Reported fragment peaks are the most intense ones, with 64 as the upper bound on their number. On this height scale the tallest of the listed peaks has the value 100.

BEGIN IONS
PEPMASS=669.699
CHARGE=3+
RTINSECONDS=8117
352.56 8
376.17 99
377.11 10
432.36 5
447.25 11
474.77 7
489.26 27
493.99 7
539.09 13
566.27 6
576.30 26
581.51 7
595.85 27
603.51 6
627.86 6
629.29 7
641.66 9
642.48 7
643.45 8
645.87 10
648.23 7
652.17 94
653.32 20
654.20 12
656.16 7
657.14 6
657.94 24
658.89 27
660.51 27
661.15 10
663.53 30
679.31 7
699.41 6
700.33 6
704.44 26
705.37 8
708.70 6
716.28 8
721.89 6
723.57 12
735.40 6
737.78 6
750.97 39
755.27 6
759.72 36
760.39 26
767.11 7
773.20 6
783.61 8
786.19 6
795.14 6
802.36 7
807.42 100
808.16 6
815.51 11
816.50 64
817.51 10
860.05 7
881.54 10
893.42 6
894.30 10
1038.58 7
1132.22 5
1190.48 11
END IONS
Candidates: {"[TMT6plex]-GDSIDQ[Deamidated]C[Carbamidomethyl]ALIQSIK[TMT6plex]": "90%"}
Elemental formula: C80[13C]8H149N19[15N]2O29S
Calculated mass: 2006.0760 Da
Cleavages seen: 8 of 13
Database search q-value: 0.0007
Taxon: Homo sapiens
Annotation:
y1: 376.17
y1 13C: 377.11
y2: 489.26
b8^2: 539.09
y3: 576.30
y8^2: 581.51
b9^2: 595.85
b10-18^2: 643.45
y9^2: 645.87
b10^2: 652.17
p-18^3: 663.53
y4: 704.44
y4 13C: 705.37
b11^2: 716.28
b12-18^2 or y11-18^2: 750.97
b12^2 or y11^2: 759.72
b13-18^2: 807.42
b13^2: 816.50
y5: 817.51
b9: 1190.48

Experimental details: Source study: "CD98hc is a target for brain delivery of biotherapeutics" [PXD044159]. This sample is of Homo sapiens origin. Digested with trypsin. Setup: Orbitrap Fusion, CID. MS2 resolution: low (0.5 m/z tolerance).